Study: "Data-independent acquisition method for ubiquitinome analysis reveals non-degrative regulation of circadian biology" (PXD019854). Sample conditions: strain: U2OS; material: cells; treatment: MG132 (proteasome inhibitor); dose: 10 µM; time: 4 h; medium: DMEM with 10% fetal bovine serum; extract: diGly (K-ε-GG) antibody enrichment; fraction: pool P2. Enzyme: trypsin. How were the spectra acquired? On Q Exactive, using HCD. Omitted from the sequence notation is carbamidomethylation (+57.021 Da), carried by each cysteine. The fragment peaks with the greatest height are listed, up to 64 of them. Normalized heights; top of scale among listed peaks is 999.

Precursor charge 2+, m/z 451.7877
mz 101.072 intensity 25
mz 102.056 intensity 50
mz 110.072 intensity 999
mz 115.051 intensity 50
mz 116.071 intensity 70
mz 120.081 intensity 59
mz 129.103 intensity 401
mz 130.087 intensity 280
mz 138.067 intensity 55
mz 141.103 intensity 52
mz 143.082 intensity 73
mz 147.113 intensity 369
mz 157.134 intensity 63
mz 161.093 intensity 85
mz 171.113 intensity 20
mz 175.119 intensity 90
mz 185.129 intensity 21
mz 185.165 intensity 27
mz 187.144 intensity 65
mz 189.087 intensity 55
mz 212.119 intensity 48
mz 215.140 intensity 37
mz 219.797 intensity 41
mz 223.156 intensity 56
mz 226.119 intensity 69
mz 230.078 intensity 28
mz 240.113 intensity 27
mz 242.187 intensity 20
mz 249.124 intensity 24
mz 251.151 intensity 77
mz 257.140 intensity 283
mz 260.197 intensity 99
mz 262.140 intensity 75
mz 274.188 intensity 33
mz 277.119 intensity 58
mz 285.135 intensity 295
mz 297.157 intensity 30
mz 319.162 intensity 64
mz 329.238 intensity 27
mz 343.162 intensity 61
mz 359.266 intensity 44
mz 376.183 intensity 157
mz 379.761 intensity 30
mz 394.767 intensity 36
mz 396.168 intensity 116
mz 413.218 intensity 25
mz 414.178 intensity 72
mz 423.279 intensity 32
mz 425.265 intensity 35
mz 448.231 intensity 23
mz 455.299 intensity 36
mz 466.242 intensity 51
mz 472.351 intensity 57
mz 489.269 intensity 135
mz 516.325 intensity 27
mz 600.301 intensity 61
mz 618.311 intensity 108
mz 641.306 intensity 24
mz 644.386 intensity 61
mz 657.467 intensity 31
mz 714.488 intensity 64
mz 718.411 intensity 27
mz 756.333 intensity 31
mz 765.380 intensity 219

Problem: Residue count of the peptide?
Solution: Peptide length = 7 residues.

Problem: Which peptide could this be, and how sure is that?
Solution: STK[+114.0429]LVLK
Probability correct: 99%
Other possibilities: none close

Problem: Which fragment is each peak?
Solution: 129.103 = y1-H2O, 147.113 = y1, 130.087 = y1-NH3, 260.197 = y2, 161.093 = a2, 714.488 = y5, 472.351 = y4, 189.087 = b2, 359.266 = y3, 413.218 = b3-H2O, 242.187 = y2-H2O
Looks chimeric with: HFELGGDK, 2+, precursor 451.72. Ions: 262.140 = y2, 285.135 = b2, 319.162 = y3, 376.183 = y4, 414.178 = b3, 489.269 = y5, 618.311 = y6, 641.306 = b6, 756.333 = b7, 765.380 = y7